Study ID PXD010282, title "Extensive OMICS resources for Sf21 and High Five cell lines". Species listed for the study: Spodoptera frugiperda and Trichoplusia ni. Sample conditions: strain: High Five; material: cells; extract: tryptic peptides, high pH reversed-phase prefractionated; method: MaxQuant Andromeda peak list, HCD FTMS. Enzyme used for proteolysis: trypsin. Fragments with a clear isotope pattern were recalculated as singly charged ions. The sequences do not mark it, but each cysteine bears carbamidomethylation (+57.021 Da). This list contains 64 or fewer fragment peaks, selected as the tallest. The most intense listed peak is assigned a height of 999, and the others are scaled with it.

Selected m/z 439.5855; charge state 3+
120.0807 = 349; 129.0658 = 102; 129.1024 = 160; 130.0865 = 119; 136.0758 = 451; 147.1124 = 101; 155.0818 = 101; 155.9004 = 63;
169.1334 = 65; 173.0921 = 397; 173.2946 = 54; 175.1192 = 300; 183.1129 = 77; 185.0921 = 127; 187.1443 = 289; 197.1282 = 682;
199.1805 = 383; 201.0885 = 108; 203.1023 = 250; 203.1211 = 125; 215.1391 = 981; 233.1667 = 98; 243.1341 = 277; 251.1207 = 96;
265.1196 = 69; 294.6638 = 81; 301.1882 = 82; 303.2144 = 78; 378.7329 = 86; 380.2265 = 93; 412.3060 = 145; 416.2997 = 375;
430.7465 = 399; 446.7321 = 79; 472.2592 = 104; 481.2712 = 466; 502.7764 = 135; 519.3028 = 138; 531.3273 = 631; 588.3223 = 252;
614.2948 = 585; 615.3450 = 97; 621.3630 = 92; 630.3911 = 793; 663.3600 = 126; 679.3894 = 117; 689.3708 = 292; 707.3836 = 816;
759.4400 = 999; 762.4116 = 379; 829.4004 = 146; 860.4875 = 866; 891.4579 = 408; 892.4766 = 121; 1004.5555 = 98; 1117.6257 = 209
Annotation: 759.4400 -> y6 | 215.1391 -> a2 | 860.4875 -> y7 | 630.3911 -> y5 | 531.3273 -> y4 | 481.2712 -> y8^2 | 430.7465 -> y7^2 | 416.2997 -> y3 | 175.1192 -> y1 | 243.1341 -> b2 | 203.1023 -> internal-TT | 185.0921 -> internal-TT-H2O | 380.2265 -> y6^2 | 303.2144 -> y2
Leading candidate: EILTTEVDLKR (prob. 0.99)
Modifications: none
Molecular formula: C57H101N15O20
Intensity explained: 44%
Bond coverage: 9 of 10
Order taken from the database: E1-I2